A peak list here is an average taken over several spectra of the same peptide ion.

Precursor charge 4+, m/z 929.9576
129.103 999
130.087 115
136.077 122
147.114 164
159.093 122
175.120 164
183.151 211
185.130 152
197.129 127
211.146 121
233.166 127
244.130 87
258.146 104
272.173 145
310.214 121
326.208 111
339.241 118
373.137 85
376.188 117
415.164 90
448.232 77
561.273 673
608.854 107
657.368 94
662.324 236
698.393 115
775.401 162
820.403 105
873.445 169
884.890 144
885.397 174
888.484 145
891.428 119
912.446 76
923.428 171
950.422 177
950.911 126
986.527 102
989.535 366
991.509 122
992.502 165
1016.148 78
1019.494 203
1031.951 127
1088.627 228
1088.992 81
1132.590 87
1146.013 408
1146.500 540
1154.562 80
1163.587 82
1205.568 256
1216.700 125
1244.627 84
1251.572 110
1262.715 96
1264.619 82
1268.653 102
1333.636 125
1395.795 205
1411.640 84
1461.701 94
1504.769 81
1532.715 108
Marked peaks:
147.114	y1 +K
561.273	y5
662.324	y6 +T
775.401	y7 +L
888.484	y8 +L
989.535	y9 +T
1088.627	y10 +V
1216.700	y11 +K
608.854	y11^2
884.890	b15^2
950.422	b16^2 +M
1031.951	b17^2 +Y
1146.013	b19^2 +LD
129.103	y1-H2O
130.087	y1-NH3
258.146	y2-H2O
373.137	b4-H2O
339.241	internal PIK
415.164	internal PGME
136.077	Y immonium
159.093	W immonium
885.397	b15^2+i
950.911	b16^2+i
1146.500	b19^2+i
Best candidate: SDSTWHGFKNIDNEHMYLDPIKVTLLTPGMEK (prob. 0.90)
Modifications: none | Cleavages seen: 12 of 31 | Protein match: Inducible lysine decarboxylase (cadA, P0A9H3) | Protein positions: 469-500 | Species: Escherichia coli | Order not shown by the fragments: S1-H15, L18-D19, P20-I21, P28-E31

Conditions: Species of origin: Escherichia coli. These are HCD spectra.